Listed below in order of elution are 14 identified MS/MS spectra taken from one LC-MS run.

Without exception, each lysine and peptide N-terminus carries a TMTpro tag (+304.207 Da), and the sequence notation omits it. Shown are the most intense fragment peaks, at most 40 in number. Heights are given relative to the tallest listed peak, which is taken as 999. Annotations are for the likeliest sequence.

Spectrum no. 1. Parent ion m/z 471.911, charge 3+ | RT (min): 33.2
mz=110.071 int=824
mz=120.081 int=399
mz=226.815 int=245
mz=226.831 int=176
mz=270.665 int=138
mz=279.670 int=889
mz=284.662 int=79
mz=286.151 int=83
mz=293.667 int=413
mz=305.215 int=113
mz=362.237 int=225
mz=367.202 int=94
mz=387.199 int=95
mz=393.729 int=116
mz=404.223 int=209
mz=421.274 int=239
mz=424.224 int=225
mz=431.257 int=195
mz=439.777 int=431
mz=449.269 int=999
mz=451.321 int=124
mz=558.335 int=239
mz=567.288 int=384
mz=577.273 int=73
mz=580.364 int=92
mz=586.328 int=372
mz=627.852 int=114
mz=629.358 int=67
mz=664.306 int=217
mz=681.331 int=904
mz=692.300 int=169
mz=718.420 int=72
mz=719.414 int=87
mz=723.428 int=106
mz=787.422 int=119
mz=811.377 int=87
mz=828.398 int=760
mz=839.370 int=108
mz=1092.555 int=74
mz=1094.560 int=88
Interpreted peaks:
110.071 imm H
120.081 imm F
284.662 b(3)-18^2+
286.151 y(2)-17
293.667 b(3)^2+
305.215 tag ion
362.237 b(1)
367.202 b(4)^2+
387.199 y(3)-17
404.223 y(3)
421.274 a(2)
424.224 b(5)^2+
431.257 b(2)-18
449.269 b(2)
558.335 a(3)
567.288 y(4)
586.328 b(3)
664.306 y(5)-17
681.331 y(5)
811.377 y(6)-17
828.398 y(6)
Ranked matches:
1. GSHFNYTQR [high]
Matched intensity: 69% | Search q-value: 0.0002 | Measured neutral mass: 1412.711 Da | Order taken from the database: T7-R9

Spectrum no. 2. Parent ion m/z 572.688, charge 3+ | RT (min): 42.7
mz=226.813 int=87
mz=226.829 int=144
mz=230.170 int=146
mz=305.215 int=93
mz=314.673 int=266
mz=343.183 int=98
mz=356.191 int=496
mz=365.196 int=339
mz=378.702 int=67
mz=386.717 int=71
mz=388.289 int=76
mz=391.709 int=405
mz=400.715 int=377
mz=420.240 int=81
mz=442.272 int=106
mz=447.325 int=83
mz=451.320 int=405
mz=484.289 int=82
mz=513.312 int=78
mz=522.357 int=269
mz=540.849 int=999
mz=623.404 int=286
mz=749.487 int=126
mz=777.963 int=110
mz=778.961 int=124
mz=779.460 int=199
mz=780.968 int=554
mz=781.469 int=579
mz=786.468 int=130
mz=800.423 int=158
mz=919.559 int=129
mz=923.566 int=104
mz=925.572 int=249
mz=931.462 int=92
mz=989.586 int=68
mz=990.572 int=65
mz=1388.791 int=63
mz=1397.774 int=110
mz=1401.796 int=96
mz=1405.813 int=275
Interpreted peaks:
305.215 tag ion
420.240 b(1)
451.320 y(1)
484.289 b(3)^2+
749.487 y(4)
Ranked matches:
1. DKDGQLK [fairly high]
Matched intensity: 10% | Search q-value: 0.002 | Measured neutral mass: 1715.042 Da | Order taken from the database: K2-D3, G4-L6
Likely co-fragmented peptide: HADTAMYTAK/3 at m/z 572.98, with b(2) 513.312, y(2) 522.357, y(3) 623.404, y(4) 786.468, b(5) 800.423, b(6) 931.462

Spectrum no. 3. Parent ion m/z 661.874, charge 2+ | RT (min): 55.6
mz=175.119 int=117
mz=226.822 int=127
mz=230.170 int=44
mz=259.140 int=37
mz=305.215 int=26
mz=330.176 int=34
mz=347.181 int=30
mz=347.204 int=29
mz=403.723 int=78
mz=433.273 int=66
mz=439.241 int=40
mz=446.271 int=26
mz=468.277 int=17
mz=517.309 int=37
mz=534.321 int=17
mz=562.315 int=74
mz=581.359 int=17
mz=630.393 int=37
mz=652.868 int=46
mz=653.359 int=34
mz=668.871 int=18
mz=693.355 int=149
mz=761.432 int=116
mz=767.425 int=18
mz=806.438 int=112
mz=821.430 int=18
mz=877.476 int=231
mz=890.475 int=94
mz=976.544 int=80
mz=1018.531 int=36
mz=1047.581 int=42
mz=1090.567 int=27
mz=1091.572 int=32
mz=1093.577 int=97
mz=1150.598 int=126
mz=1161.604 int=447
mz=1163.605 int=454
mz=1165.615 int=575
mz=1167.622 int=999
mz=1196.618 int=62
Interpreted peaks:
175.119 y(1)
259.140 y(2)-17
305.215 tag ion
330.176 y(3)-17
347.204 y(3)
433.273 b(1)
446.271 y(4)
517.309 y(5)
534.321 a(2)
562.315 b(2)
630.393 y(6)
652.868 parent-18^2+
653.359 parent-17^2+
693.355 b(3)
761.432 y(7)
806.438 b(4)
877.476 b(5)
890.475 y(8)
976.544 b(6)
1047.581 b(7)
Ranked matches:
1. QEMLAVATR [high]
Matched intensity: 30% | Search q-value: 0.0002 | Measured neutral mass: 1321.733 Da | Order taken from the database: none

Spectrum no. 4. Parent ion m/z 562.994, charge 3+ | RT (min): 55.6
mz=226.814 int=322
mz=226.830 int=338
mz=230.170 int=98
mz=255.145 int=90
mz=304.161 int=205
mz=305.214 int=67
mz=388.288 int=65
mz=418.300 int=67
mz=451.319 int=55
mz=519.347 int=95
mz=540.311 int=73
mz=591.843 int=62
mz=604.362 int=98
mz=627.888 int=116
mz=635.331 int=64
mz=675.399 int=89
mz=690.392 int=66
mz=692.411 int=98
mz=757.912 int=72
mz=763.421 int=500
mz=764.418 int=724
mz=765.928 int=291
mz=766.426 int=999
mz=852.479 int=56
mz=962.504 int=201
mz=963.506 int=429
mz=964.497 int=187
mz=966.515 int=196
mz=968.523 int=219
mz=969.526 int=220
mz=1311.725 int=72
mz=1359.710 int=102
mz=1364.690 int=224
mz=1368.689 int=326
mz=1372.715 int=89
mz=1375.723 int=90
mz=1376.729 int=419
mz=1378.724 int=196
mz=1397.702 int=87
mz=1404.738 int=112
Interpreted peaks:
304.161 y(2)
305.214 tag ion
591.843 y(7)^2+
627.888 b(6)^2+
675.399 b(4)
692.411 b(7)^2+
1311.725 y(8)
Ranked matches:
1. AEGLFKEER [fairly high]
Matched intensity: 9% | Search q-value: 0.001 | Measured neutral mass: 1685.960 Da | Order taken from the database: G3-L4, F5-K6, E8-R9

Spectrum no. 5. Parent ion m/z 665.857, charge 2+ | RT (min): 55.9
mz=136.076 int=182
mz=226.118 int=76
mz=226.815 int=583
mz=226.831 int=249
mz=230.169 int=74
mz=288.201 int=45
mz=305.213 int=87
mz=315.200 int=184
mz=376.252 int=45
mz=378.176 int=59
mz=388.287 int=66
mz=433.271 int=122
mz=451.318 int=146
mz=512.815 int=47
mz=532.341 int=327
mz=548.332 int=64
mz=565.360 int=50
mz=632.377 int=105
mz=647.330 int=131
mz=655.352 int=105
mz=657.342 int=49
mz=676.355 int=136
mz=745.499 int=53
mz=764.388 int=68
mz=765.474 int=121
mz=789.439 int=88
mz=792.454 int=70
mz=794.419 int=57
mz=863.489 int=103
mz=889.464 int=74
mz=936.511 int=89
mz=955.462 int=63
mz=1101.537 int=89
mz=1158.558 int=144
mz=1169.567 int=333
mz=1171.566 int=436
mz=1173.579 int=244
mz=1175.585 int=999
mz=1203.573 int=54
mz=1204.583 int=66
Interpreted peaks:
136.076 imm Y
305.213 tag ion
376.252 b(1)
378.176 y(3)-17
655.352 y(5)
657.342 parent-17^2+
676.355 b(4)
789.439 b(5)
936.511 b(6)
955.462 y(8)
Ranked matches:
1. ANGELFYGR [fairly high]
Matched intensity: 15% | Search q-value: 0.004 | Measured neutral mass: 1329.699 Da | Order taken from the database: N2-E4, Y7-R9

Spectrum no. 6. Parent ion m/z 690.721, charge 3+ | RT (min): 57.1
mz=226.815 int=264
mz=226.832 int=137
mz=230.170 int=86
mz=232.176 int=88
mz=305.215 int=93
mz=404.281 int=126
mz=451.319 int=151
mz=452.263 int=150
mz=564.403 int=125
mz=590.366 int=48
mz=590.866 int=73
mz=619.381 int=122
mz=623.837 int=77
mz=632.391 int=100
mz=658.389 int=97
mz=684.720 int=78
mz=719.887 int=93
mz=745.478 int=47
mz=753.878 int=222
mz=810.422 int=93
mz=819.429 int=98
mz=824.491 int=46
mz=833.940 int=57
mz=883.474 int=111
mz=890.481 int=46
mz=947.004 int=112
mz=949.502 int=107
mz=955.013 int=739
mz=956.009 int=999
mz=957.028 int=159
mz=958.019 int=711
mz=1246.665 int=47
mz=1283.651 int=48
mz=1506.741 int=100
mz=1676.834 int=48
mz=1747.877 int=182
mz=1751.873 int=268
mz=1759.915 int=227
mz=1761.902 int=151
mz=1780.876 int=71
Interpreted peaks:
305.215 tag ion
404.281 b(1)
451.319 y(1)
452.263 b(5)^2+
564.403 y(2)
623.837 b(9)^2+
632.391 b(3)
684.720 parent-18^3+
719.887 y(10)^2+
753.878 b(11)^2+
810.422 b(12)^2+
824.491 y(4)
833.940 y(12)^2+
1246.665 b(9)
1506.741 b(11)
Ranked matches:
1. VIDRDQAGSMELK [high]
Matched intensity: 24% | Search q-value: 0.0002 | Measured neutral mass: 2069.141 Da | Order taken from the database: I2-D3, R4-D5, Q6-S9, M10-E11

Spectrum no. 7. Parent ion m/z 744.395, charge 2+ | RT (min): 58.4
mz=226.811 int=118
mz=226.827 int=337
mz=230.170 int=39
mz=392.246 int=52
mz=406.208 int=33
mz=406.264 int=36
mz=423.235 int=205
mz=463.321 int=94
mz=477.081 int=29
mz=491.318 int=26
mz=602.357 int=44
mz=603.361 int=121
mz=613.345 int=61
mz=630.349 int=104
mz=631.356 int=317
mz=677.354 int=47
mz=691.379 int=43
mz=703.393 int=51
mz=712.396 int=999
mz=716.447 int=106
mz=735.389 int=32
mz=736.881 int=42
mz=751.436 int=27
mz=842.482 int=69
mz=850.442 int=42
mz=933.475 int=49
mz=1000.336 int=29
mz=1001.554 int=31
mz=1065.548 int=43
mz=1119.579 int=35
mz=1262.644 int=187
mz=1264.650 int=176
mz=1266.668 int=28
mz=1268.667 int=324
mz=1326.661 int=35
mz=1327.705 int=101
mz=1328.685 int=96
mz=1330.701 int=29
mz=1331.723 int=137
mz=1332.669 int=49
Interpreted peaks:
392.246 b(1)
406.208 y(3)-17
423.235 y(3)
463.321 a(2)
491.318 b(2)
712.396 parent-64^2+
735.389 parent-18^2+
751.436 b(4)
850.442 y(8)
933.475 y(9)-64
1001.554 b(8)-64
1065.548 b(8)
Ranked matches:
1. SVM[Oxidation]LAAGDTFR [fairly high]
Matched intensity: 37% | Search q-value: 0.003 | Measured neutral mass: 1486.775 Da | Order taken from the database: A5-D8, T9-R11

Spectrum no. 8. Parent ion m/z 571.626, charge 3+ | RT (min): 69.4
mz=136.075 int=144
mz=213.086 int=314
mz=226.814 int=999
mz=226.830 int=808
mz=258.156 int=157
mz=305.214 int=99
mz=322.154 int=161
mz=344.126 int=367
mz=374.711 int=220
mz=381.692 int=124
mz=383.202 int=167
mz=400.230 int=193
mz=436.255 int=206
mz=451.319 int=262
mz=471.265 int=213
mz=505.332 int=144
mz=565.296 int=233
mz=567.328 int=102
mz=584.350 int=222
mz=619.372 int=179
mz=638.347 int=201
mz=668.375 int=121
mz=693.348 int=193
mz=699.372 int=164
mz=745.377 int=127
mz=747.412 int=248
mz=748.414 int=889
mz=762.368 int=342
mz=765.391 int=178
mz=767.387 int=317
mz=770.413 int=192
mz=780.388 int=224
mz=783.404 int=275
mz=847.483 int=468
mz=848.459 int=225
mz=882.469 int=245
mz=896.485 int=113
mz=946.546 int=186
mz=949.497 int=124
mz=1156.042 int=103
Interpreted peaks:
258.156 y(2)-64
305.214 tag ion
322.154 y(2)
436.255 b(1)
565.296 b(2)
770.413 y(7)-64
780.388 b(4)
Ranked matches:
1. MEQSVANLVDM[Oxidation]R [fairly high]
Matched intensity: 12% | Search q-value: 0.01 | Measured neutral mass: 1711.856 Da | Order taken from the database: Q3-S4, V5-D10, M11-R12
Likely co-fragmented peptide: EGFEVTYLAPQR/3 at m/z 571.98, with y(3) 400.230, y(4) 471.265, y(5) 584.350, b(3) 638.347, y(6) 747.412, b(4) 767.387, y(7) 848.459

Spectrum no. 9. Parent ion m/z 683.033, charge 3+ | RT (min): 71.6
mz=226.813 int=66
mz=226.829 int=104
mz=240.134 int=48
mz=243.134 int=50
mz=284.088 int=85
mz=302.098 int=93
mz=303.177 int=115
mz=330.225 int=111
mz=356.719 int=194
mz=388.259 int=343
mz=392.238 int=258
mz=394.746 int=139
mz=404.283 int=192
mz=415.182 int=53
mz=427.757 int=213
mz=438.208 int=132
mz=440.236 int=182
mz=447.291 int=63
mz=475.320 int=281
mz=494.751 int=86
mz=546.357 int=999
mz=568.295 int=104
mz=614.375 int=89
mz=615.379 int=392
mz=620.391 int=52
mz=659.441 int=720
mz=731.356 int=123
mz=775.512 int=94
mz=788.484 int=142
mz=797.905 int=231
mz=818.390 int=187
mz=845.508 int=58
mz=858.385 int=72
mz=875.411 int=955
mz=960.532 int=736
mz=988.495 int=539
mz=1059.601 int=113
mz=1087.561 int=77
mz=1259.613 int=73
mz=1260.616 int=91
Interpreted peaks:
243.134 LE internal
284.088 EGD-18 internal
302.098 EGD internal
303.177 y(3)
404.283 b(1)
415.182 LEGD internal
438.208 y(8)^2+
440.236 y(4)
475.320 b(2)
494.751 y(9)^2+
546.357 b(3)
568.295 y(5)
659.441 b(4)
731.356 y(6)
788.484 b(5)
818.390 y(7)
845.508 b(6)
858.385 y(8)-17
875.411 y(8)
960.532 b(7)
988.495 y(9)
1059.601 b(8)
1087.561 y(10)
1259.613 y(12)
1260.616 y(12) isotope
Ranked matches:
1. VAALEGDVLGSYQHGAR [high]
Matched intensity: 72% | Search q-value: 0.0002 | Measured neutral mass: 2046.077 Da | Order taken from the database: G15-R17

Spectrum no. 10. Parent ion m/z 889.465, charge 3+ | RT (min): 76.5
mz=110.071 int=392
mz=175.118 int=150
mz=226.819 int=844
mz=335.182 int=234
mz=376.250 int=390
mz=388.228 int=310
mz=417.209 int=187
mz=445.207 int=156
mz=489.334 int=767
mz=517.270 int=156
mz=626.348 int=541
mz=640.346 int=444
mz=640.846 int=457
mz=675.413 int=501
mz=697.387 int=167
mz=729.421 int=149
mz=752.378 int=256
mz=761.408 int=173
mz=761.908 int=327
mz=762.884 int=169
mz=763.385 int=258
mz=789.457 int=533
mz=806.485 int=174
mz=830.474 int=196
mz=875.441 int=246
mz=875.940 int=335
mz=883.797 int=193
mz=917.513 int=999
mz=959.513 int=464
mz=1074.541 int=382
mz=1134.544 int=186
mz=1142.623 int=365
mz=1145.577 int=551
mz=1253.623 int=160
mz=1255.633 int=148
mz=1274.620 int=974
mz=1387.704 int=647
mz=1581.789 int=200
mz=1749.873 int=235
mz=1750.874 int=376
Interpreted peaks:
110.071 imm H
175.118 y(1)
376.250 b(1)
388.228 y(4)
489.334 b(2)
517.270 y(5)
640.346 b(9)^2+
640.846 b(9)^2+ isotope
675.413 b(3)
729.421 y(7)
761.408 b(11)^2+
762.884 y(14)^2+
763.385 y(14)^2+ isotope
789.457 b(4)
830.474 y(8)
875.441 y(17)^2+
875.940 y(17)^2+ isotope
883.797 parent-17^3+
917.513 b(5)
959.513 y(9)
1074.541 y(10)
1142.623 b(8)
1145.577 y(11)
1274.620 y(12)
1387.704 y(13)
1581.789 y(15)
1749.873 y(17)
1750.874 y(17) isotope
Ranked matches:
1. ALWNQPAGHLEADETLVEAAAR [high]
Matched intensity: 77% | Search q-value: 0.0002 | Measured neutral mass: 2665.373 Da | Order taken from the database: P6-A7, L16-V17

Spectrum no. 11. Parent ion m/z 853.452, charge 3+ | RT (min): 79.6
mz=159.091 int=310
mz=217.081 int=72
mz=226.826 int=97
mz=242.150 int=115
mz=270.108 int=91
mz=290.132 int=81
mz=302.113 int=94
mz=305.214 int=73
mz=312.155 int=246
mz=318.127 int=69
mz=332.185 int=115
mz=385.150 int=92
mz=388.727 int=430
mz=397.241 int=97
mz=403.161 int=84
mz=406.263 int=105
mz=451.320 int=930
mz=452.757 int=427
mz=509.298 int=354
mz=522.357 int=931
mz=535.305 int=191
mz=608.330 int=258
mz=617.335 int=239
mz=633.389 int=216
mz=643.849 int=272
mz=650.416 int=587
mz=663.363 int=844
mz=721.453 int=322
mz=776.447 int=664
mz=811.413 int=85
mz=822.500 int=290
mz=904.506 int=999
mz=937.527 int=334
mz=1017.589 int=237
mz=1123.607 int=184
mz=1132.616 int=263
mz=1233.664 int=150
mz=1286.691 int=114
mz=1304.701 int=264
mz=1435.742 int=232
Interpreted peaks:
159.091 imm W
217.081 DT internal
242.150 QL internal
290.132 MW-28 internal
302.113 WD internal
305.214 tag ion
318.127 MW internal
385.150 WDT-18 internal
403.161 WDT internal
406.263 b(1)
451.320 y(1)
522.357 y(2)
535.305 b(2)
633.389 y(3)-17
650.416 y(3)
663.363 b(3)
721.453 y(4)
776.447 b(4)
822.500 y(5)
904.506 b(5)
937.527 y(6)
1017.589 b(6)
1123.607 y(7)
1132.616 b(7)
1233.664 b(8)
1286.691 b(9)-18
1304.701 b(9)
1435.742 b(10)
Ranked matches:
1. TEQLQLDTAMWDTAQAK [high]
Matched intensity: 77% | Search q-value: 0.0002 | Measured neutral mass: 2557.334 Da | Order taken from the database: none

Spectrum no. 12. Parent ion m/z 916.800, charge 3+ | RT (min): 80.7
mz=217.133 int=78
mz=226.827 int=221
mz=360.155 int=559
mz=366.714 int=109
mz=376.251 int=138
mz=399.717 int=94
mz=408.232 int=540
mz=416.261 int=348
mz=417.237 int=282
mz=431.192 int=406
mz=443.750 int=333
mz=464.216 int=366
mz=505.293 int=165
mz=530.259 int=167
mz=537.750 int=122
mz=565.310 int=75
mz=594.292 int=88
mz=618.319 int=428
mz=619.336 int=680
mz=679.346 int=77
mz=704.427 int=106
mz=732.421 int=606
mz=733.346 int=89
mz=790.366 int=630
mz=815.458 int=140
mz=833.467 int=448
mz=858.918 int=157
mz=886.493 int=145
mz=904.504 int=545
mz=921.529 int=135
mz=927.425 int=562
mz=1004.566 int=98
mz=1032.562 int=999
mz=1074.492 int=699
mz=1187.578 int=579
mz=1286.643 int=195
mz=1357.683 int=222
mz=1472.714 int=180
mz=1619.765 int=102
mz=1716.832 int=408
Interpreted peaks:
360.155 PFD internal
376.251 b(1)
416.261 y(3)
431.192 PFDA internal
464.216 y(8)^2+
505.293 b(2)
530.259 PFDAV internal
537.750 y(9)^2+
594.292 y(10)^2+
618.319 y(5)
619.336 b(3)
679.346 y(12)^2+
704.427 a(4)
732.421 b(4)
733.346 y(6)
790.366 y(7)
815.458 b(5)-18
833.467 b(5)
858.918 y(15)^2+
886.493 b(6)-18
904.504 b(6)
927.425 y(8)
1004.566 a(7)
1032.562 b(7)
1074.492 y(9)
1187.578 y(10)
1286.643 y(11)
1357.683 y(12)
1472.714 y(13)
1619.765 y(14)
1716.832 y(15)
Ranked matches:
1. AENITAQPFDAVIFHGDSDQLR [high]
Matched intensity: 85% | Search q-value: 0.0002 | Measured neutral mass: 2747.378 Da | Order taken from the database: S18-D19, Q20-R22

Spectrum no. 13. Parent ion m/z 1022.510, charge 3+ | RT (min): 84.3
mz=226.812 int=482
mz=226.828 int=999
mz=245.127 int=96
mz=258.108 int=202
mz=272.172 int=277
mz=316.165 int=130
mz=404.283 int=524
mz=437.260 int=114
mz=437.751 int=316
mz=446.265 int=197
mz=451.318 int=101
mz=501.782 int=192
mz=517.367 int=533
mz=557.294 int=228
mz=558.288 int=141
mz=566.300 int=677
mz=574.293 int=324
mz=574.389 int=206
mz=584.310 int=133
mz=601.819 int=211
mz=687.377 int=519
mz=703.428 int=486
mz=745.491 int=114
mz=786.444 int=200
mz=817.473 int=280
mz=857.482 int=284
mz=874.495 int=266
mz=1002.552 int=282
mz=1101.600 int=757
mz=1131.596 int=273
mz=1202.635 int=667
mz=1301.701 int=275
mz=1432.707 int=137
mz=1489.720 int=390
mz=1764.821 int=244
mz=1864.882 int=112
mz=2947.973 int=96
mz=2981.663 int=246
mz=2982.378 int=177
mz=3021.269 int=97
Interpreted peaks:
245.127 PF internal
258.108 QE internal
272.172 y(2)
316.165 PFA internal
404.283 b(1)
517.367 b(2)
574.293 y(5)
574.389 b(3)
687.377 y(6)
703.428 b(4)
786.444 y(7)
817.473 b(5)
857.482 y(8)
874.495 b(6)
1002.552 b(7)
1101.600 y(10)
1131.596 b(8)
1202.635 b(9)
1301.701 b(10)
1432.707 y(13)
1489.720 y(14)
1764.821 y(17)
Ranked matches:
1. VLGENGQEAVGSMGDDTPFAVLSSQPR [fairly high]
2. VLGENGQEAVGSMGDTDPFAVLSSQPR [very low]
Matched intensity: 61% | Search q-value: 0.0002 | Measured neutral mass: 3064.508 Da | Order taken from the database: G11-M13, D15-T17, P18-F19, S23-Q25, P26-R27

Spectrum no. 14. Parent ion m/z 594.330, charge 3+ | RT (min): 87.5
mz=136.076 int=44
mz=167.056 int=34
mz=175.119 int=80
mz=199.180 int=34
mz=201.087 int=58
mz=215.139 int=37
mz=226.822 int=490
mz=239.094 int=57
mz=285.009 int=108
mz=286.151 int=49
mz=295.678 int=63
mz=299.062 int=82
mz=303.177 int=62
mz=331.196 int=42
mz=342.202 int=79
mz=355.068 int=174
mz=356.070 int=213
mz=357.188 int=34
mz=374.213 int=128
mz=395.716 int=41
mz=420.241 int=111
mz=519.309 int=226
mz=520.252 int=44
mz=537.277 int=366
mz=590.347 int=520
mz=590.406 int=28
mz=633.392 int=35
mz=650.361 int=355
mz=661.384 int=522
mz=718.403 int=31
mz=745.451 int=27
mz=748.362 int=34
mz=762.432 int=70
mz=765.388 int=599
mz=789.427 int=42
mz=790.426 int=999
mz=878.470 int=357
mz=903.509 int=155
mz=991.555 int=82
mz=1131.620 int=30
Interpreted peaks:
136.076 imm Y
175.119 y(1)
201.087 AE internal
286.151 y(2)-17
303.177 y(2)
342.202 LLD internal
357.188 y(3)-17
374.213 y(3)
420.241 b(1)
519.309 b(2)
520.252 y(4)-17
537.277 y(4)
590.347 b(3)
633.392 a(4)
650.361 y(5)
661.384 b(4)
748.362 y(6)-17
762.432 a(5)
765.388 y(6)
790.426 b(5)
878.470 y(7)
903.509 b(6)
991.555 y(8)
1131.620 b(8)
Ranked matches:
1. DVAAELLDIYAQR [high]
Matched intensity: 77% | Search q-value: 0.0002 | Measured neutral mass: 1779.968 Da | Order taken from the database: none

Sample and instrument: The proteins were cleaved with trypsin. Acquisition instrument: Orbitrap Fusion Lumos.